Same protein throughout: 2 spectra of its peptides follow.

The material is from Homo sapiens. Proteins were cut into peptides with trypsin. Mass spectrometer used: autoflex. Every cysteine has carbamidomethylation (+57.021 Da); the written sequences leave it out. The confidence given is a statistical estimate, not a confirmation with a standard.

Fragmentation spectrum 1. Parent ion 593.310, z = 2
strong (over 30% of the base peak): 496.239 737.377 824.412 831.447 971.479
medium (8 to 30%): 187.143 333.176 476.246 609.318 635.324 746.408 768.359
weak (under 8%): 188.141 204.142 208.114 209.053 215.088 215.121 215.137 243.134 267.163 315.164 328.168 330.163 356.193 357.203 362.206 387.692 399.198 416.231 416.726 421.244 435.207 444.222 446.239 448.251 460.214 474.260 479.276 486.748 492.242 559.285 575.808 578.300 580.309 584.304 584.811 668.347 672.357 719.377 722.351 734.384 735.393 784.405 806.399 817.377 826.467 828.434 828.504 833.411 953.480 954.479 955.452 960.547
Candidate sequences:
#1 TLFSQLYEGK (confidence 99%)
Annotated peaks: a2 at 187.143 | b2 at 215.137 | y3-H2O at 315.164 | y3 at 333.176 | b3 at 362.206 | int(LFSQ) at 476.246 | int(SQLY) at 492.242 | y4 at 496.239 | b5-H2O at 559.285 | parent-H2O(2+) at 584.304 | y5 at 609.318 | y6-H2O at 719.377 | y6 at 737.377 | y7-H2O at 806.399 | y7 at 824.412 | y8 at 971.479

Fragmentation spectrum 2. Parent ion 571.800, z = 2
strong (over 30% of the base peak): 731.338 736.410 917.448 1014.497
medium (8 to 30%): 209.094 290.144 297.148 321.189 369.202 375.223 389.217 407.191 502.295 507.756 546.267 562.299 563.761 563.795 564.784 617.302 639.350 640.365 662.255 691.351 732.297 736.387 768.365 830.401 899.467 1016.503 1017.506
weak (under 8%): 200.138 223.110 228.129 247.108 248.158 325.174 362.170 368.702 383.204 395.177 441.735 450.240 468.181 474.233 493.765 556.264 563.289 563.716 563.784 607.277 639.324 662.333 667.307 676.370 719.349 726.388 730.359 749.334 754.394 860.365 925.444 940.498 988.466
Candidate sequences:
#1 KDYPHLVDR (confidence 99%)
Annotated peaks: y2 at 290.144 | y6(2+) at 368.702 | y3 at 389.217 | b3 at 407.191 | y7-NH3(2+) at 441.735 | y7(2+) at 450.240 | y4 at 502.295 | y8(2+) at 507.756 | int(PHLVD) at 562.299 | parent-NH3(2+) at 563.289 | y5 at 639.350 | a6 at 726.388 | b6-H2O at 736.387 | y6 at 736.410 | b6 at 754.394 | y7 at 899.467 | y8 at 1014.497

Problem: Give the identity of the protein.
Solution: Dedicator of cytokinesis protein 2 (DOCK2, Q92608).